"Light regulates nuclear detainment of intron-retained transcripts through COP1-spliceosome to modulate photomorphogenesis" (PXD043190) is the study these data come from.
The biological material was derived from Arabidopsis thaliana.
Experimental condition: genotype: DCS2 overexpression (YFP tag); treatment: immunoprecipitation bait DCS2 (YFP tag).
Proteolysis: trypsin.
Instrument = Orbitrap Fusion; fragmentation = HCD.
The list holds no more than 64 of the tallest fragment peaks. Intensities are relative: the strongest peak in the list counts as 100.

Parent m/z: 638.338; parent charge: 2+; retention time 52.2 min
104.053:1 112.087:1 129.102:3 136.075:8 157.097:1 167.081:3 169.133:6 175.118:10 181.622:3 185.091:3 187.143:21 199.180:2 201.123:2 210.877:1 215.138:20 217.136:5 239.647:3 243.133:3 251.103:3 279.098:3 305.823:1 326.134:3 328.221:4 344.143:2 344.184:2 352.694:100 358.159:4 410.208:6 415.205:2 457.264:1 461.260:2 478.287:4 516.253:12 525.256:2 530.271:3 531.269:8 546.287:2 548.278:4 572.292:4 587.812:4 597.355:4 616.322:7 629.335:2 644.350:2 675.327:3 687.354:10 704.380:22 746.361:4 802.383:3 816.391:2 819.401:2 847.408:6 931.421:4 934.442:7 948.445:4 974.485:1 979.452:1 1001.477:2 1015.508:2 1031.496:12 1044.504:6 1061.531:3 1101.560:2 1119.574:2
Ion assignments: 112.087 is R-NH3 immonium, 175.118 is y(1), 187.143 is a(2), 215.138 is b(2), 243.133 is int. LE, 328.221 is b(3), 344.184 is y(5)-NH3++, 352.694 is y(5)++, 358.159 is int. LED, 410.208 is y(6)++, 457.264 is b(4), 461.260 is y(3)-NH3, 478.287 is y(3), 530.271 is int. PEFR, 531.269 is y(8)++, 572.292 is b(5), 587.812 is y(9)++, 629.335 is parent-H2O++, 687.354 is y(5)-NH3, 704.380 is y(5), 802.383 is y(6)-NH3, 819.401 is y(6), 931.421 is y(7)-NH3, 948.445 is y(7), 1044.504 is y(8)-NH3, 1061.531 is y(8), 1101.560 is b(9)
Proposed sequence: TLLEDPEFRR
Certainty: confident
Molecular formula: C56H90N16O18
Calculated mass: 1274.6619 Da
Bonds covered: 7 of 9
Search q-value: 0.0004
Neutral mass: 1274.661 Da
Order taken from the database: P6-E7, F8-R9